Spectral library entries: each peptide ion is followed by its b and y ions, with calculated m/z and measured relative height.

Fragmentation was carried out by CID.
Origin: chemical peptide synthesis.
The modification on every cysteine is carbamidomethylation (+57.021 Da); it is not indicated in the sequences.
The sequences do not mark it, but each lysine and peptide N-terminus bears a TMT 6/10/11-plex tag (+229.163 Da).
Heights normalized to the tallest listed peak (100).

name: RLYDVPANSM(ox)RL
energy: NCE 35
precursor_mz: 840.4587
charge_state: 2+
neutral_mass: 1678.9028
386.271: 3.0 "b1", 662.419: 2.0 "b3", 774.911: 7.0 "b11++", 777.446: 100.0 "b4", 804.403: 4.0 "y7", 876.514: 7.0 "b5", 903.472: 50.0 "y8", 1018.499: 1.0 "y9"
1294.646: 2.0 "y11"

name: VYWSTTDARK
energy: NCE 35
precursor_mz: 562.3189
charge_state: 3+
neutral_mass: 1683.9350
302.211: 100.0 "y3++", 329.239: 4.0 "b1", 359.724: 1.0 "y4++", 376.276: 12.0 "y1", 460.772: 1.0 "y6++", 492.302: 4.0 "b2", 504.288: 2.0 "y7++", 597.327: 4.0 "y8++"
603.414: 2.0 "y3", 655.341: 4.0 "b9++", 678.381: 16.0 "b3", 765.413: 31.0 "b4", 866.461: 2.0 "b5", 967.509: 1.0 "b6", 1082.536: 38.0 "b7"

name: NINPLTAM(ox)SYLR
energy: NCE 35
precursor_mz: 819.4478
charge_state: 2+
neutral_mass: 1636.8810
288.203: 3.6 "y2", 344.213: 51.2 "b1", 429.213: 28.6 "y7++", 451.266: 6.0 "y3", 457.297: 52.4 "b2", 538.298: 9.5 "y4", 571.340: 100.0 "b3", 591.303: 2.4 "y10++"
647.845: 1.2 "y11++", 668.393: 8.3 "b4", 685.334: 6.0 "y5", 756.371: 8.3 "y6", 781.477: 25.0 "b5", 857.419: 13.1 "y7", 882.525: 23.8 "b6", 953.562: 11.9 "b7"
970.503: 4.8 "y8", 1067.555: 76.2 "y9", 1100.597: 9.5 "b8", 1181.598: 47.6 "y10", 1187.629: 4.8 "b9", 1294.682: 27.4 "y11", 1350.693: 8.3 "b10", 1463.777: 11.9 "b11"

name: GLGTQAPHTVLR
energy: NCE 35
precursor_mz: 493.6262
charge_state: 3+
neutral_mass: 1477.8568
175.119: 8.0 "y1", 287.192: 2.0 "b1", 288.203: 5.0 "y2", 313.193: 20.0 "y5++", 361.719: 66.0 "y6++", 387.271: 11.0 "y3", 397.238: 12.0 "y7++", 400.276: 10.0 "b2"
457.297: 18.0 "b3", 461.267: 5.0 "y8++", 496.280: 1.0 "b8++", 511.791: 2.0 "y9++", 540.301: 27.0 "y10++", 546.804: 12.0 "b9++", 558.345: 23.0 "b4", 596.844: 10.0 "y11++"
625.378: 30.0 "y5", 652.880: 7.0 "b11++", 686.403: 48.0 "b5", 722.431: 100.0 "y6", 757.441: 80.0 "b6", 793.468: 13.0 "y7", 921.526: 1.0 "y8"